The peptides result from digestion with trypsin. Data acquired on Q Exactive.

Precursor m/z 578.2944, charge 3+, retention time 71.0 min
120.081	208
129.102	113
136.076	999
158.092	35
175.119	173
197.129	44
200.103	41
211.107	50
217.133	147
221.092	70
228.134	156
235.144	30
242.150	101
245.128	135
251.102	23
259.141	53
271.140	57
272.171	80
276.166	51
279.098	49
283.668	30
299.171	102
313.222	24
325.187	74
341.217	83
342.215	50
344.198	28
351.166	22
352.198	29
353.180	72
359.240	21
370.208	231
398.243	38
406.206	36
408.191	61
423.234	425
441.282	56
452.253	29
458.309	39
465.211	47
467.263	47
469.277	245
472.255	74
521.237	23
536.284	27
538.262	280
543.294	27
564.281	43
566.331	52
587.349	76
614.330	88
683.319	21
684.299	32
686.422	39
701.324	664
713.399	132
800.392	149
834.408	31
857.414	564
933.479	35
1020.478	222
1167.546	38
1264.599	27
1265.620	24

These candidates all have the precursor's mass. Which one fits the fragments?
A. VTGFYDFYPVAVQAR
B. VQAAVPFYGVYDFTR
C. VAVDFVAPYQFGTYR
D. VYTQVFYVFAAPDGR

The answer is VQAAVPFYGVYDFTR, option B. Ion matches (b and y): 3 for A, 18 for B, 1 for C and 1 for D.

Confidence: secure, 99%
Annotation:
imm. F	120.081
imm. Y	136.076
y1-NH3	158.092
y1	175.119
VP internal	197.129
QA internal	200.103
b2-NH3	211.107
PF-CO internal	217.133
YG internal	221.092
b2	228.134
AAV internal	242.150
PF internal	245.128
YD-CO internal	251.102
y2-NH3	259.141
QAA internal	271.140
y2	276.166
YD internal	279.098
b3	299.171
a4	342.215
VPF internal	344.198
y5^2+	351.166
b4-H2O	352.198
b4-NH3	353.180
b4	370.208
y3-NH3	406.206
PFY internal	408.191
y3	423.234
a5	441.282
b5-NH3	452.253
PFYG internal	465.211
b5	469.277
y4-NH3	521.237
y4	538.262
PFYGV internal	564.281
b6	566.331
y5-H2O	683.319
y5-NH3	684.299
y5	701.324
b7	713.399
y6	800.392
y7	857.414
b9	933.479
y8	1020.478
y9	1167.546
y10	1264.599
y10 isotope	1265.620